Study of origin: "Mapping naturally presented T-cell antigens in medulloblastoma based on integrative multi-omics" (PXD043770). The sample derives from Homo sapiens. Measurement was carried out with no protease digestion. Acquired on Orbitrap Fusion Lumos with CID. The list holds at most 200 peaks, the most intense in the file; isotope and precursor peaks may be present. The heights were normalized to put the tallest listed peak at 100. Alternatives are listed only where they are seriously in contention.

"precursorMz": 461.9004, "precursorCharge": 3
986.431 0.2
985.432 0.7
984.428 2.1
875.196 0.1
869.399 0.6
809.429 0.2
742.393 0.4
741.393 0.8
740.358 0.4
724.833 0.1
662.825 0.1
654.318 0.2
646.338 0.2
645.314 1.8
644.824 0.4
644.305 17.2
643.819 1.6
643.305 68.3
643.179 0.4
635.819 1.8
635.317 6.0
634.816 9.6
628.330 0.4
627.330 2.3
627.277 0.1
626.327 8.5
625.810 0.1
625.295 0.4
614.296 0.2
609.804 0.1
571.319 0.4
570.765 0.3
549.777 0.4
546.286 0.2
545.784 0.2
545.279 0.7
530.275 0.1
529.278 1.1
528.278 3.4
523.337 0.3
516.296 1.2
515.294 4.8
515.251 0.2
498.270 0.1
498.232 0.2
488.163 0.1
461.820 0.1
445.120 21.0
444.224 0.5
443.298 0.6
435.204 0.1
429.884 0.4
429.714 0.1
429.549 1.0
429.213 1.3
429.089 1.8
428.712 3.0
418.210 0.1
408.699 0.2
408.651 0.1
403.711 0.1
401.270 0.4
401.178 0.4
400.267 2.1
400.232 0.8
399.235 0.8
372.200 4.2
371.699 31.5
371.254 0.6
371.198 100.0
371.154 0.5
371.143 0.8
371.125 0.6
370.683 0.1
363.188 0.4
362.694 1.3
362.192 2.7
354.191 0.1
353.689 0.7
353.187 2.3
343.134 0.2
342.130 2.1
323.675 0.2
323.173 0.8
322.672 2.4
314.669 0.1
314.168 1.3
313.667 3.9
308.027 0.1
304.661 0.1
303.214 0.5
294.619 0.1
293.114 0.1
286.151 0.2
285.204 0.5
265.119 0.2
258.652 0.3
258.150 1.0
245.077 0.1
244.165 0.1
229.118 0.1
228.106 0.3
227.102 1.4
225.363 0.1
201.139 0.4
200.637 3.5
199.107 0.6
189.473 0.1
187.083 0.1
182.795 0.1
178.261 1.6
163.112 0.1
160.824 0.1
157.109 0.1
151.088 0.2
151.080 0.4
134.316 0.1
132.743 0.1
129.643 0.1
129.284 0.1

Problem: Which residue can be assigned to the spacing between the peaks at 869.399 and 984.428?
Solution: gap=115.029; residue=aspartate (D); residue mass=115.027

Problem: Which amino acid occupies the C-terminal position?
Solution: Proline, written P.

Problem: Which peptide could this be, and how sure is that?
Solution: REIEDPEDRKP
Confidence: almost certain

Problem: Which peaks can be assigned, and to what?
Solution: 371.198 y6^2; 643.305 b5; 371.699 y6^2 M+1; 644.305 b5 M+1; 634.816 b10^2; 626.327 y5-H2O; 635.317 b10^2 M+1; 515.294 y4; 372.200 y6^2 M+2; 313.667 y5-H2O^2; 200.637 y3^2; 528.278 b4; 428.712 y7^2; 362.192 y6-H2O^2; 322.672 y5^2; 627.330 y5-H2O M+1; 984.428 b8; 342.130 internal EDP; 400.267 y3; 635.819 b10^2 M+2; 645.314 b5 M+2; 227.102 internal PE; 314.168 y5-H2O^2 M+1; 429.213 y7^2 M+1; 362.694 y6-H2O^2 M+1; 516.296 y4 M+1; 529.278 b4 M+1; 258.150 y4^2; 741.393 y6; 400.232 internal DRK; 399.235 b3; 323.173 y5^2 M+1; 985.432 b8 M+1; 199.107 internal PE-CO; 869.399 b7; 285.204 internal RK; 201.139 y3^2 M+1; 401.270 y3 M+1; 625.295 b5-H2O; 549.777 y9^2; 401.178 internal EDR; 740.358 b6; 742.393 y6 M+1; 628.330 y5-H2O M+2; 258.652 y4^2 M+1; 228.106 internal PE M+1; 570.765 b9^2; 286.151 b2; 498.232 internal PEDR; 323.675 y5^2 M+2; 343.134 internal EDP M+1; 614.296 y10^2; 986.431 b8 M+2; 429.714 y7^2 M+2; 370.683 b6^2; 625.810 b10-H2O^2; 314.669 y5-H2O^2 M+2; 245.077 internal ED; 498.270 y4-NH3; 435.204 b7^2; 244.165 y2